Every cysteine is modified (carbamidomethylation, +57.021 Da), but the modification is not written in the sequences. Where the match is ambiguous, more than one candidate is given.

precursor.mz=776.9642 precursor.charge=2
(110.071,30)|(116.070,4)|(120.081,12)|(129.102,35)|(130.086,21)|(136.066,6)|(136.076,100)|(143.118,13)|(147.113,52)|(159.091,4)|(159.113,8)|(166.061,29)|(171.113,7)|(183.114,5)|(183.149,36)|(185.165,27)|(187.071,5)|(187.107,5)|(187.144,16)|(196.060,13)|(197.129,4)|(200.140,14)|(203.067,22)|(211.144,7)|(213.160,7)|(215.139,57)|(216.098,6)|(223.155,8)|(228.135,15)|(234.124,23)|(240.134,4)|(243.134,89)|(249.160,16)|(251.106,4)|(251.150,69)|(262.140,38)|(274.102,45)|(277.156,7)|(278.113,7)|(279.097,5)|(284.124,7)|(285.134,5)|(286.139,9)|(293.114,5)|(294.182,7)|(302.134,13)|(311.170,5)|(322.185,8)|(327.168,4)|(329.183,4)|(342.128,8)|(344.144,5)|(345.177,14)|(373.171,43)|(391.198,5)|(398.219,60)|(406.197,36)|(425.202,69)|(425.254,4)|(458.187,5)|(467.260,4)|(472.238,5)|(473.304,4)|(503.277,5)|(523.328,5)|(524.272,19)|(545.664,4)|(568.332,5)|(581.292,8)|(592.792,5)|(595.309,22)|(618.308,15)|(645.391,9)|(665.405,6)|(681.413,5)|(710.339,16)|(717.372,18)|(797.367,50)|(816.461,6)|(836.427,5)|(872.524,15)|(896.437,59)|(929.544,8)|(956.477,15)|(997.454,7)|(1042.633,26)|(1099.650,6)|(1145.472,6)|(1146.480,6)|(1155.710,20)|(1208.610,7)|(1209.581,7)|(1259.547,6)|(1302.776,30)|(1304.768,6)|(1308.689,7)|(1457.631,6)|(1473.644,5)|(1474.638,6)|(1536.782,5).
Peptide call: IHFIGIGGIGISGLAK
Reliability: probable, 90%
Mods: none; Elemental formula: C73H121N19O18; Monoisotopic mass: 1551.9137 Da; Intensity explained: 26%; Bonds covered: 7 of 15; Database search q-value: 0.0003; Protein match: UDP-N-acetylmuramate--L-alanine ligase (murC, O25340); Residues: 17-32; Protein's organism: Helicobacter pylori; Measured neutral mass: 1551.914 Da; Order taken from the database: I1-H2, G7-I9, G10-A15
Ion assignments: 251.150 is b2, 398.219 is b3, 147.113 is y1, 129.102 is y1-18, 1302.776 is y14, 110.071 is Imm-H, 1042.633 is y12, 130.086 is y1-17, 1155.710 is y13, 228.135 is int. GIG, 872.524 is y10, 200.140 is y2-18, 120.081 is Imm-F, 645.391 is y7, 223.155 is a2, 568.332 is b5, 681.413 is b6, 329.183 is int. SGLA

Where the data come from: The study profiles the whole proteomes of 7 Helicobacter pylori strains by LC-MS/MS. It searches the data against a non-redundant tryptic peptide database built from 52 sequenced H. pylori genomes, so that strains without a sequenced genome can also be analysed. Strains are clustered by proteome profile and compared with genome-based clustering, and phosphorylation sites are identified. Conditions of this sample: organism: Helicobacter pylori. The proteins were cleaved with trypsin.